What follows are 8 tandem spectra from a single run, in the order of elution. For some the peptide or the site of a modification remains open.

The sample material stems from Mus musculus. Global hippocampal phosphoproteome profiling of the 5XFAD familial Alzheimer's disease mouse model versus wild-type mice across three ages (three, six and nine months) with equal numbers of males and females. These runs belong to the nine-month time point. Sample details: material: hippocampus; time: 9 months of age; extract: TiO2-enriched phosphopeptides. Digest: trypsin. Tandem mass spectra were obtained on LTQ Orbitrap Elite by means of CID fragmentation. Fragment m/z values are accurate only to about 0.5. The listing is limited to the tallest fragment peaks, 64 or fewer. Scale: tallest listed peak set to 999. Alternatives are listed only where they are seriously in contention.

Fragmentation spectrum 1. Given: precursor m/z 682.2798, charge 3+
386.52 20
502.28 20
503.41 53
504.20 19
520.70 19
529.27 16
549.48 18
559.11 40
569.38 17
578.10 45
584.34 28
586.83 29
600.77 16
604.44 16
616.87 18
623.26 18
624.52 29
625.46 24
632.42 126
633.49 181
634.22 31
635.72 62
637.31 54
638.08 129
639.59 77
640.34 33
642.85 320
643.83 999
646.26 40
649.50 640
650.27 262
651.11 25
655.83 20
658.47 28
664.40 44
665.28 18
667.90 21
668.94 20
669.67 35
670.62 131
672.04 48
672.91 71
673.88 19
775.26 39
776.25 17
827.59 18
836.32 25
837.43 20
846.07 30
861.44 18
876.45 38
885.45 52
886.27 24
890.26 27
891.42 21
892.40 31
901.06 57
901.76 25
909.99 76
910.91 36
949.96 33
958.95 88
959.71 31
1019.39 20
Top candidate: none found

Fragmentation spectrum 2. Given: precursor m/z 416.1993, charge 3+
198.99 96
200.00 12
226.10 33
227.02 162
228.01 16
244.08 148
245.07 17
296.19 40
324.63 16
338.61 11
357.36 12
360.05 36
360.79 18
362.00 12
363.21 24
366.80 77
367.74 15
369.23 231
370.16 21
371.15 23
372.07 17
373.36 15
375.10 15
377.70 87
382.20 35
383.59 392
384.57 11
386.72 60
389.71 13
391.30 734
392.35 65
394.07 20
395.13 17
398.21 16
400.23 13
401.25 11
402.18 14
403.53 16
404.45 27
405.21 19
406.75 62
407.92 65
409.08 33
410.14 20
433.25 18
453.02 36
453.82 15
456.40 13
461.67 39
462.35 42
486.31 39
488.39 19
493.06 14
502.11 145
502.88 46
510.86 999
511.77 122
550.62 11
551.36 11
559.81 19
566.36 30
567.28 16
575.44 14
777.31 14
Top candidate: PEPSRST(ph)PAPK
Assignment confidence: toss-up, 55%
Not ruled out: PEPSRS(ph)TPAPK [toss-up, 40%]
Localization is not certain.
Organism: Mus musculus
Assignments for the first candidate: y9^2 at 510.86; precursor-H3PO4^3 at 383.59; b7-H3PO4^2 at 369.23; b2 at 227.02; y2 at 244.08; a2 at 198.99; a3 at 296.19; y9-H3PO4^2 at 461.67; y2-H2O at 226.10

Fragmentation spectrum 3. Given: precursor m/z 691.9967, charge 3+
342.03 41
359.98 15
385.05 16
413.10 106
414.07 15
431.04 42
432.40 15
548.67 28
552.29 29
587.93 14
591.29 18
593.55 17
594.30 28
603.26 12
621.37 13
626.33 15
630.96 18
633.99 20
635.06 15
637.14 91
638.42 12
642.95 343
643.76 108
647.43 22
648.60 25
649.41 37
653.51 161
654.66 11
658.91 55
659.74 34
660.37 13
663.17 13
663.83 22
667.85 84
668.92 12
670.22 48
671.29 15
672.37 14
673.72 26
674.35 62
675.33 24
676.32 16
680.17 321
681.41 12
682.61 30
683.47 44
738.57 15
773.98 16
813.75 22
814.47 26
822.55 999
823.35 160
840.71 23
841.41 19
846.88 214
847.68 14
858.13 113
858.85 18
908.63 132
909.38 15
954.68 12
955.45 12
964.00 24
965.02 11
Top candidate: (ac)-SETAPAETAAPAPVEKS(ph)PAK
Assignment confidence: very likely, 90%
Assignments: y16^2 at 822.55; y18^2 or y9-H3PO4 at 908.63; y17^2 at 858.13; b4-H2O at 413.10; b4 at 431.04; y10^2 at 552.29; b4-H2O+i at 414.07

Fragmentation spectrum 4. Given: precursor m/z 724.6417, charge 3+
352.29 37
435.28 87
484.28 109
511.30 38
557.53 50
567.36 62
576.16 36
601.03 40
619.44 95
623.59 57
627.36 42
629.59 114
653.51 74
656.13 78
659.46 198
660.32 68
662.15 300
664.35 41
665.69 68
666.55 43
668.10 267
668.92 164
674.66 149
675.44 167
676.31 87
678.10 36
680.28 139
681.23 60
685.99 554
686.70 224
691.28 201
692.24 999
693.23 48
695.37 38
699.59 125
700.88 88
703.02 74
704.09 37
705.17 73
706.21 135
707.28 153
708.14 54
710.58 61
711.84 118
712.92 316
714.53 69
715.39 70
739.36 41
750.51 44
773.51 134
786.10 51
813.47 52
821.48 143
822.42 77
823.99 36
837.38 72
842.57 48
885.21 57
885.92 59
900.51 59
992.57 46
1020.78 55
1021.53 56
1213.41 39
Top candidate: MGPSSS(ph)PIPSPSPS(ph)PTDSKR
Assignment confidence: long shot, 30%
Not ruled out: MGPSS(ph)SPIPSPSPS(ph)PTDSKR [long shot, 25%]; MGPS(ph)SSPIPSPSPS(ph)PTDSKR [long shot, 15%]; MGPSSS(ph)PIPSPS(ph)PSPTDSKR [long shot, 5%]
Localization is not certain.
Assignments for the first candidate: precursor-H3PO4^3 at 692.24; b14-H3PO4^2 at 685.99; y18^3 at 662.15; y12^2 at 668.10; y12-H2O^2 at 659.46; b7-H2O at 706.21; y14^2 at 773.51; y18-H3PO4^3 or y17^3 at 629.59; y8^2 at 484.28; y12-H3PO4^2 at 619.44; y8-H3PO4^2 at 435.28; b8 at 837.38; y16^2 at 900.51; y18^2 at 992.57; b6 at 627.36; b8-H3PO4 at 739.36

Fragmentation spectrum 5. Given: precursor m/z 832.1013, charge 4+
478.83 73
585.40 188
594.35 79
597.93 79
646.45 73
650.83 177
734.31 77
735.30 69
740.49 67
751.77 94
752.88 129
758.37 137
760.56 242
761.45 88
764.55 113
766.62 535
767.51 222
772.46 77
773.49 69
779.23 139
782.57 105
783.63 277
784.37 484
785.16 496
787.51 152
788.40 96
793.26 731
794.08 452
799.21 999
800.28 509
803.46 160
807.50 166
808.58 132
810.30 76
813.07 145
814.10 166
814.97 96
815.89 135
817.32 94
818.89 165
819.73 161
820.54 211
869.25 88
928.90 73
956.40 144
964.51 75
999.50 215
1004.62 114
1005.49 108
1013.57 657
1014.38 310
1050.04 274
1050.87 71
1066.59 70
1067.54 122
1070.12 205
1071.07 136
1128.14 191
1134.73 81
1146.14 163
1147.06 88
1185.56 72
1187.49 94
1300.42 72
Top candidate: QADVADQQTTELPAENGETENQSPAS(ph)EEEK
Assignment confidence: toss-up, 55%
Not ruled out: QADVADQQTTELPAENGETENQS(ph)PASEEEK [long shot, 35%]
Localization is not certain.
Organism: Mus musculus
Assignments for the first candidate: b15^2 at 799.21; y18^2 at 1013.57; y19^2 at 1070.12; y8 at 956.40; y15-H3PO4^2 at 815.89; b11 at 1187.49; y7 at 869.25; y20^2 at 1134.73; y6 at 772.46; y18-H3PO4^2 at 964.51; y8^2 at 478.83; b12 at 1300.42

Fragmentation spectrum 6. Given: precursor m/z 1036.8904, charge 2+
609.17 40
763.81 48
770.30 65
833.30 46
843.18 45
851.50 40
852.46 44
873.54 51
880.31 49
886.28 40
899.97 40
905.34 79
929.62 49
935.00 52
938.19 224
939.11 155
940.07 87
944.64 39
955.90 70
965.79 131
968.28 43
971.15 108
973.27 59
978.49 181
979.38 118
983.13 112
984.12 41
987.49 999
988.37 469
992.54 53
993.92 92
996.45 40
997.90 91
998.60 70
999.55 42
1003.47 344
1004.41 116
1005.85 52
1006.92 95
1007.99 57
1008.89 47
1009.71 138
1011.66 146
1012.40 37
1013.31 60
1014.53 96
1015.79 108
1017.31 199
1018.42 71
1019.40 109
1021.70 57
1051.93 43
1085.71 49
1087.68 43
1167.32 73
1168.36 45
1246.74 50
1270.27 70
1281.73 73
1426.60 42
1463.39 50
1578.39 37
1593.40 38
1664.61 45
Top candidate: QTGYGWIC(cam)QEC(cam)DSSSS(ph)K
Assignment confidence: long shot, 30%
Not ruled out: QTGYGWIC(cam)QEC(cam)DS(ph)SSSK [long shot, 15%]; QTGYGWIC(cam)QEC(cam)DSS(ph)SSK [long shot, 15%]; QTGYGWIC(cam)QEC(cam)DSSS(ph)SK [long shot, 15%]
Localization is not certain.
Assignments for the first candidate: precursor-H3PO4^2 at 987.49; y15-H3PO4^2 at 873.54; y7-NH3 at 833.30

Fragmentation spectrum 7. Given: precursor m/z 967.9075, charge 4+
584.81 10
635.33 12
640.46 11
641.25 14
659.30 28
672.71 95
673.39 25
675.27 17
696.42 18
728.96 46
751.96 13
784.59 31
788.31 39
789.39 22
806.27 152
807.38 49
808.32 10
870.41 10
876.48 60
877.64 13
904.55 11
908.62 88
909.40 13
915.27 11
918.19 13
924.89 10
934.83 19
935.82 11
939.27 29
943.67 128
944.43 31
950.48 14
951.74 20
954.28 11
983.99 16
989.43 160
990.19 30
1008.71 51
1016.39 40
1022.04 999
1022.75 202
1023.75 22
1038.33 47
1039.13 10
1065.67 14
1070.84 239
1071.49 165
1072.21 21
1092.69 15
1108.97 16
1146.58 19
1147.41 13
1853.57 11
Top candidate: DSLDDLFPNEDEQS(ph)PAPS(ph)PGGGDVAAQHGGYEIPAR
Assignment confidence: very likely, 90%
Organism: Mus musculus
Assignments: y29^3 at 1022.04; y30^3 at 1070.84; b7 at 806.27; precursor-H3PO4^4 at 943.67; y20^3 at 672.71; y26^3 at 908.62; y18^2 at 876.48; y20^2 at 1008.71; b7+i at 807.38; y30-H3PO4^3 at 1038.33; y22^3 at 728.96; y23^3 at 784.59; b6 at 659.30

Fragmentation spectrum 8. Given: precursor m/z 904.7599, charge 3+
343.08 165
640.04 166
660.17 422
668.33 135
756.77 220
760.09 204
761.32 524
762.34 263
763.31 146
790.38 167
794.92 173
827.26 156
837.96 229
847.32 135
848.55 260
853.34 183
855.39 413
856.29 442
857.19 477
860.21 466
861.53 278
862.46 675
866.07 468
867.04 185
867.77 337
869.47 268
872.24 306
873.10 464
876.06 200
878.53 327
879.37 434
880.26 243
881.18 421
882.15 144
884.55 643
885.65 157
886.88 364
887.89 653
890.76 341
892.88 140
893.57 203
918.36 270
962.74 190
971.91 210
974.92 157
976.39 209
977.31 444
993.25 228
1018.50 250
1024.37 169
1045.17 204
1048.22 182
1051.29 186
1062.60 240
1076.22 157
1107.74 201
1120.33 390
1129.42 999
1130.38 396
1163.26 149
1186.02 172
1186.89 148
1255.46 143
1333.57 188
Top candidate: ENVIPLLVTSNS(ph)DQFLTTPDGDEK
Assignment confidence: long shot, 35%
Not ruled out: ENVIPLLVTS(ph)NSDQFLTTPDGDEK [long shot, 25%]; ENVIPLLVT(ph)SNSDQFLTTPDGDEK [long shot, 25%]
Localization is not certain.
Organism: Mus musculus
Assignments for the first candidate: y20^2 at 1129.42; y8 at 862.46; y7 at 761.32; y6 at 660.17; y15^2 at 867.77; b8 at 878.53; precursor-H3PO4^3 at 872.24; b8-NH3 at 861.53; y16^2 or y17-H3PO4^2 at 918.36; b15^2 at 869.47; y7+i at 762.34; b17^2 at 976.39; y21^2 or y22-H3PO4^2 at 1186.02; y18^2 at 1024.37; b3 at 343.08; y18-H3PO4^2 at 974.92